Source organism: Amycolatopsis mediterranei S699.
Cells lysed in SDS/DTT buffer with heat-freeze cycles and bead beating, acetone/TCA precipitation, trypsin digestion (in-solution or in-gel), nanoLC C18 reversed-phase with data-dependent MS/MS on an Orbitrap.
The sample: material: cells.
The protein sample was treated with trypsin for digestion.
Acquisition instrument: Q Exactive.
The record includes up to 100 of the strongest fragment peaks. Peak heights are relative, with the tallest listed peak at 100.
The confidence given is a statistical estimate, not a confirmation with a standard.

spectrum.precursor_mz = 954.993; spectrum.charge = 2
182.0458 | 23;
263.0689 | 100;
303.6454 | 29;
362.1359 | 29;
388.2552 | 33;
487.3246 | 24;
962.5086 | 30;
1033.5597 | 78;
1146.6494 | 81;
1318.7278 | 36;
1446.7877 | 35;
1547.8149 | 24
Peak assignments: y4 (388.2552) | y5 +V (487.3246) | y10 (1033.5597) | y11 +L (1146.6494) | y13 +TA (1318.7278) | y15 +GA (1446.7877) | y16 +T (1547.8149) | b2 +DM(+15.99) (263.0689) | b3 +V (362.1359)
Peptide: DM(+15.99)VTGATALAEFAQVVAAK - strong, 90%
PTMs: oxidation on M2
Chemical formula: C83H137N21O28S
Intensity explained: 84%
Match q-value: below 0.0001
From protein: Fructose-bisphosphate aldolase (RAM_46720, A0A9R0P7S0)
Precursor neutral mass: 1907.971 Da